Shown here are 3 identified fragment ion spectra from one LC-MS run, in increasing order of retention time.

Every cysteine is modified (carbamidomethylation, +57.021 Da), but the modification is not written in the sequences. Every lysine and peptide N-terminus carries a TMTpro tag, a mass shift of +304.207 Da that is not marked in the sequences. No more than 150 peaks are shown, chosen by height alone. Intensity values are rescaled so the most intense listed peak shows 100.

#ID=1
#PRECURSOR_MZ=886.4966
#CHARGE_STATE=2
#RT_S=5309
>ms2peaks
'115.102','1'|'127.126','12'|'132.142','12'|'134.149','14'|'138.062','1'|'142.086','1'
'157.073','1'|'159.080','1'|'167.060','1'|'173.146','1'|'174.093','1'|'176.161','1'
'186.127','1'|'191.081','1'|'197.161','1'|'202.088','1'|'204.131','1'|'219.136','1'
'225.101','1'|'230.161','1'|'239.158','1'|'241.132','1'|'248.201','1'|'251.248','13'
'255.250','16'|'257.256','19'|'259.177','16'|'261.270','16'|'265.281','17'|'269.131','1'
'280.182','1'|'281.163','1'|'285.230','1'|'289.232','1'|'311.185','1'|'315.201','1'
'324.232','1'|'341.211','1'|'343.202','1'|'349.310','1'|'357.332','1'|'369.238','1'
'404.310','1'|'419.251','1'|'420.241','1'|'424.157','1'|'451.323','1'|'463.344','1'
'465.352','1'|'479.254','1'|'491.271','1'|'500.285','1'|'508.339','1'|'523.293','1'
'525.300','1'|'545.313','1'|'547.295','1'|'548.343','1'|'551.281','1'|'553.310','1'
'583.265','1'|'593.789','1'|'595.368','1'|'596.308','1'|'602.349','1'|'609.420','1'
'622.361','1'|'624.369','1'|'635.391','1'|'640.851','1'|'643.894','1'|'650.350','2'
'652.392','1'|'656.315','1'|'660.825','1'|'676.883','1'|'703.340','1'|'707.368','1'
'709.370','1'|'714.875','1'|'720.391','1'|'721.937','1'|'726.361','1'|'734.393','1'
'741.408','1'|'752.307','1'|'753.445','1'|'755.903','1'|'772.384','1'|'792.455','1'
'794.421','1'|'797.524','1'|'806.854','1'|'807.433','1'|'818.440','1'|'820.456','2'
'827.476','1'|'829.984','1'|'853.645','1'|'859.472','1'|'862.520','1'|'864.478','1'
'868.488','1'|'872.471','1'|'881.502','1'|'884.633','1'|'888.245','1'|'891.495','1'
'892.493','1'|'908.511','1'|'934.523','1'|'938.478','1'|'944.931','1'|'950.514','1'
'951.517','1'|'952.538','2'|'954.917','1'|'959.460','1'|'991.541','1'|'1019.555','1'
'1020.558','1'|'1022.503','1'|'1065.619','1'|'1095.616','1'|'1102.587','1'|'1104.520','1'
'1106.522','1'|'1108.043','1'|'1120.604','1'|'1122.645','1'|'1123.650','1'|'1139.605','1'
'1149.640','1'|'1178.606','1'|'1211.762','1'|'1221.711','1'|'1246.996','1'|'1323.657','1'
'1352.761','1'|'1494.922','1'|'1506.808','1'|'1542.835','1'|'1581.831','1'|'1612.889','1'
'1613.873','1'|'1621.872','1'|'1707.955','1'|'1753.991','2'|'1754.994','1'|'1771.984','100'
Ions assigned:
y(1) +K: 451.323
y(2) +G: 508.339
y(3) +S: 595.368
y(4) +G: 652.392
y(5) +T: 753.445
y(6) +Q: 881.502
y(7) +A: 952.538
y(8) +I: 1065.619
y(9) +G: 1122.645
y(10) +V: 1221.711
y(11) +M: 1352.761
y(11)(2+): 676.883
b(1) +D: 420.241
b(2) +M: 551.281
b(3) +V: 650.350
b(4) +G: 707.368
b(5) +I: 820.456
b(6) +A: 891.495
b(7) +Q: 1019.555
b(8) +T: 1120.604
y(6)-NH3: 864.478
y(7)-H2O: 934.523
y(9)-NH3(2+): 553.310
y(10)-H2O(2+): 602.349
b(8)-H2O: 1102.587
a(3): 622.361
a(5): 792.455
precursor: 1771.984
reporter: 127.126
reporter: 132.142
reporter: 134.149
b(6)+i: 892.493
b(7)+i: 1020.558
y(9)+i: 1123.650
Top candidate: DMVGIAQTGSGK (prob. 90%)
PTMs: only the fixed ones
Mass error: -0.5 ppm
Share of listed intensity explained: 58%
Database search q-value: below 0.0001
Neutral mass: 1770.979 Da
Order not fixed by the main ion series: none

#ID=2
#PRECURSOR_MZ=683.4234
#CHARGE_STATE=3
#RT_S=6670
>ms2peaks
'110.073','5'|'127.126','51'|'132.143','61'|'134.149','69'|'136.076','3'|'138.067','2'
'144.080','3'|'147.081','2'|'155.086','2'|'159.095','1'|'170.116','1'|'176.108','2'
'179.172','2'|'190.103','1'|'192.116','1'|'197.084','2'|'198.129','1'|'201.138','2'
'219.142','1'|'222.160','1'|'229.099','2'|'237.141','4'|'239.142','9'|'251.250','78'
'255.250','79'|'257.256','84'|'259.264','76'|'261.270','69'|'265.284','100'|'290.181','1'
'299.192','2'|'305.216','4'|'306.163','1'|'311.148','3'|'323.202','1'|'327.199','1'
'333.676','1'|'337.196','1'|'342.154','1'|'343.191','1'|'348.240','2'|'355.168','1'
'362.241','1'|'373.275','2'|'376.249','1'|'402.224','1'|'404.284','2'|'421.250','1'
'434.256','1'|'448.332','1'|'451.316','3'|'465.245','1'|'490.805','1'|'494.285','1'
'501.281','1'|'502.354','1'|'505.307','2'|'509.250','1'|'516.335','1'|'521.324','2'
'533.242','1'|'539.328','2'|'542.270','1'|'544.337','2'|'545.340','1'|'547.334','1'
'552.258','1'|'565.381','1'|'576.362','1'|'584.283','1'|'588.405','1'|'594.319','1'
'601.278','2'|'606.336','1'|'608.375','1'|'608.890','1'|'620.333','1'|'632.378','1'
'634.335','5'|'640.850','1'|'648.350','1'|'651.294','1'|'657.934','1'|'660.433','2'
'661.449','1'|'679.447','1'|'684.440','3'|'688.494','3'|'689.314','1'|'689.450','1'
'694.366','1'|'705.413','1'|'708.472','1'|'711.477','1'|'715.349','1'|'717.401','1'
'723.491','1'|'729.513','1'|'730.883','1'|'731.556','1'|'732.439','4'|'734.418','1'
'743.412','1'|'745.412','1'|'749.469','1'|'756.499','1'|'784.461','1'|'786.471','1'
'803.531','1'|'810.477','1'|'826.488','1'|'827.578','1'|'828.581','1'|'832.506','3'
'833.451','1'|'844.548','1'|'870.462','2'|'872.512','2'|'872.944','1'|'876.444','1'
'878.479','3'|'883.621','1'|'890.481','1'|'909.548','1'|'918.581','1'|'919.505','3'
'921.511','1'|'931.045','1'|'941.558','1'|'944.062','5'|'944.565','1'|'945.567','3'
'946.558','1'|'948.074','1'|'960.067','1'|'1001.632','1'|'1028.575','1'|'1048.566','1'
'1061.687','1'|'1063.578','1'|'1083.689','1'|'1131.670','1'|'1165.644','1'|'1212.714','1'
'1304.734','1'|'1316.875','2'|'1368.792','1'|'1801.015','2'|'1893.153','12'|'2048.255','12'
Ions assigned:
y(1) +K: 451.316
y(2) +K: 883.621
y(4)(2+) +FV: 565.381
y(5)(2+) +S: 608.890
b(1) +A: 376.249
b(3) +EE: 634.335
b(6) +VVS: 919.505
b(8) +FV: 1165.644
b(7)-H2O: 1048.566
a(3): 606.336
precursor: 2048.255
reporter: 127.126
reporter: 132.143
reporter: 134.149
Top candidate: AEEVVSFVKK (prob. 90%)
PTMs: only the fixed ones
Mass error: -0.8 ppm
Share of listed intensity explained: 24%
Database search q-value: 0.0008
Neutral mass: 2047.248 Da
Order not fixed by the main ion series: F7-V8

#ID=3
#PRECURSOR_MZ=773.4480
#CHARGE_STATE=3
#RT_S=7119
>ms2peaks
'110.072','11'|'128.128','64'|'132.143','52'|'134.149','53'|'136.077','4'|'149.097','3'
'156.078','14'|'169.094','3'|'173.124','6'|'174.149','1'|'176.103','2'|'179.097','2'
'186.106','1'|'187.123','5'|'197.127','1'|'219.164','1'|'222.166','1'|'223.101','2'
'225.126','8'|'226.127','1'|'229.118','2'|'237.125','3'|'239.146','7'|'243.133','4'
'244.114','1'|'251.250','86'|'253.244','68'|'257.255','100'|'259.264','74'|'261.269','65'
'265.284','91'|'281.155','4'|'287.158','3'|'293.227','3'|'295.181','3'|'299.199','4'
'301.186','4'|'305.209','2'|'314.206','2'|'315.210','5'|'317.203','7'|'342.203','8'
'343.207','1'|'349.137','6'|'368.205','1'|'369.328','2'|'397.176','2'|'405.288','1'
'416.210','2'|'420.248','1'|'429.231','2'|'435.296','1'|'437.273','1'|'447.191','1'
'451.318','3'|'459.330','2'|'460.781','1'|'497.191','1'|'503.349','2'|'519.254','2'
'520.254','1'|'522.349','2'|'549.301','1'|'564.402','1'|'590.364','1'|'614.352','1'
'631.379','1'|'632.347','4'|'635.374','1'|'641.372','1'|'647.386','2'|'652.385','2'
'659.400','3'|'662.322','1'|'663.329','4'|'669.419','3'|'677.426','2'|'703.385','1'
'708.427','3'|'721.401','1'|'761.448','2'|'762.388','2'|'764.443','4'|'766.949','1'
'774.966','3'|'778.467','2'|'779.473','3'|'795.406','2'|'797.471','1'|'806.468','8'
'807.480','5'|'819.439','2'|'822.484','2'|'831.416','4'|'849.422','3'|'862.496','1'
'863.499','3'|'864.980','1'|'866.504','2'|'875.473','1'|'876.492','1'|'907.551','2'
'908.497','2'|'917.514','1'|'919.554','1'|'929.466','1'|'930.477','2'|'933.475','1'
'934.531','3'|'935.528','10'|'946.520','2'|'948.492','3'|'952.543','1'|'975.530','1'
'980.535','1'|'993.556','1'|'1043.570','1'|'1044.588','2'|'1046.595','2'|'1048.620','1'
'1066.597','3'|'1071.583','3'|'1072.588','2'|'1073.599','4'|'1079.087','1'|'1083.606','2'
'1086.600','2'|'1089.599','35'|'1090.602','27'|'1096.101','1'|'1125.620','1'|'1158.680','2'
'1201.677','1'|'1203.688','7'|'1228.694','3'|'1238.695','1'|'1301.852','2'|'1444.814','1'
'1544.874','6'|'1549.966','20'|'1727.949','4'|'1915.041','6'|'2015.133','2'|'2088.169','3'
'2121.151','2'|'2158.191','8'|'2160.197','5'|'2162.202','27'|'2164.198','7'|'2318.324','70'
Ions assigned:
y(5): 519.254
y(6) +I: 632.347
y(7) +Y: 795.406
y(8)(2+) +K: 614.352
y(10)(2+) +VD: 721.401
y(13)(2+) +SSI: 864.980
y(14)(2+) +S: 908.497
y(15) +V: 1915.041
b(2) +VV: 503.349
b(4) +SS: 677.426
b(5) +S: 764.443
b(4)-H2O: 659.400
b(8)-H2O: 1073.599
precursor: 2318.324
Imm-Y: 136.077
reporter: 128.128
reporter: 132.143
reporter: 134.149
y(5)+i: 520.254
Top candidate: VVSSSIVDKYIGESAR (prob. 90%)
PTMs: only the fixed ones
Mass error: +3.6 ppm
Share of listed intensity explained: 23%
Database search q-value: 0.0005
Neutral mass: 2317.322 Da
Order not fixed by the main ion series: V7-D8, G12-R16

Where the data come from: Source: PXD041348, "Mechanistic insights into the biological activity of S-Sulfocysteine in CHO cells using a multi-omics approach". Taxon: Cricetulus griseus. Sample details: run type: fraction series; strain: CHO-K1 GS; material: cells; extract: tryptic peptides, high pH reversed-phase fraction; fraction: fraction 3. The digest was prepared with trypsin. The instrument was timsTOF Pro.